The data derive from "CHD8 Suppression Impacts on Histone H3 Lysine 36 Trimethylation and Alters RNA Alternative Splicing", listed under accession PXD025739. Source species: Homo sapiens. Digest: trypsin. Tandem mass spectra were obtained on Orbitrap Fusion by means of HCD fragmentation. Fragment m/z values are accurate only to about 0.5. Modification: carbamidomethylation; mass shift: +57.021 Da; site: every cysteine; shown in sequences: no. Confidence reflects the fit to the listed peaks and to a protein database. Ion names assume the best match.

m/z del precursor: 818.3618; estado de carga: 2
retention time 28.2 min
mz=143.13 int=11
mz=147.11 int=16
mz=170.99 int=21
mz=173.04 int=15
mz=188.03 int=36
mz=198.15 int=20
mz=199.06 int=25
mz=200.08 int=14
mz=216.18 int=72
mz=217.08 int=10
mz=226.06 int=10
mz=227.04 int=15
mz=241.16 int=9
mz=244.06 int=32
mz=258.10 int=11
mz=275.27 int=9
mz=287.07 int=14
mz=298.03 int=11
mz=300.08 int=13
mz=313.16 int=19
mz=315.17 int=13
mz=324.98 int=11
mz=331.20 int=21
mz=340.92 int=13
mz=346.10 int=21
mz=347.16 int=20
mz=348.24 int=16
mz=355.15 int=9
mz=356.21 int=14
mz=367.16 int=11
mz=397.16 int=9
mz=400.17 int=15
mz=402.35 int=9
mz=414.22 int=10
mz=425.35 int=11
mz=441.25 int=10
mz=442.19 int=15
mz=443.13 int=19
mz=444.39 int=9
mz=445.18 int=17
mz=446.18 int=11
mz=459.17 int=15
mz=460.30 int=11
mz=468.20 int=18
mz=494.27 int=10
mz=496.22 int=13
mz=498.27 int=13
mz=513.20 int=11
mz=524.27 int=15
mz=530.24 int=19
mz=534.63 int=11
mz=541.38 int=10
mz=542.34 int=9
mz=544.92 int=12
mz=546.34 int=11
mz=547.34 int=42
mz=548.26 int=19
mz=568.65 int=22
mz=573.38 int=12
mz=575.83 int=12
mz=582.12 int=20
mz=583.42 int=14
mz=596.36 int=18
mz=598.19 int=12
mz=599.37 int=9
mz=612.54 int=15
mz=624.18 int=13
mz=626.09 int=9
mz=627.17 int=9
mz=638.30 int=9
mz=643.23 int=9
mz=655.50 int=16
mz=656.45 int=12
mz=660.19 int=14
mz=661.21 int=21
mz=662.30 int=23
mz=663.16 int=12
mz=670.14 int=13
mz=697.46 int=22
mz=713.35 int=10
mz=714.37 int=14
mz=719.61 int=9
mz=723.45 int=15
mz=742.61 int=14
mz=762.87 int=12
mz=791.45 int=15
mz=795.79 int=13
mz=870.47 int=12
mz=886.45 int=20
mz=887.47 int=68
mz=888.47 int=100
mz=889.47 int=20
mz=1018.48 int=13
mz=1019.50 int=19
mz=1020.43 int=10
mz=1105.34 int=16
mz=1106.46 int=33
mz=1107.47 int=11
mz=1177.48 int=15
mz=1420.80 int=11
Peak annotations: y1 +K = 147.11, y5 = 547.34, y6 +N[Deamidated] = 662.30, y7 +E = 791.45, y8 +P = 888.47, y9 +M = 1019.50, y10 +S = 1106.46, y11 +A = 1177.48, y13 +DQ = 1420.80, b2 +NT = 216.18, b3 +D = 331.20, b4 +Q = 459.17, b5 +A = 530.24, y2-H2O = 258.10, b2-H2O = 198.15, b2-NH3 = 199.06, b3-H2O = 313.16, b4-H2O = 441.25, b4-NH3 = 442.19, b5-NH3 = 513.20, a2 = 188.03, y5 13C = 548.26, y6 13C = 663.16, y8 13C = 889.47, y9 13C = 1020.43, y10 13C = 1107.47
Sequences that fit:
1. NTDQASMPEN[Deamidated]TVAQ[Deamidated]K: good, 95%
Modified residues: deamidation on N10 and deamidation on Q14
Theoretical neutral mass: 1634.7094 Da
Precursor mass error: -0.2 ppm
Cleavages seen: 10 of 14
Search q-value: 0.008
Protein: Myosin-10 (MYH10, P35580)
Location: 366-380
Organism: Homo sapiens
Measured neutral mass: 1634.709 Da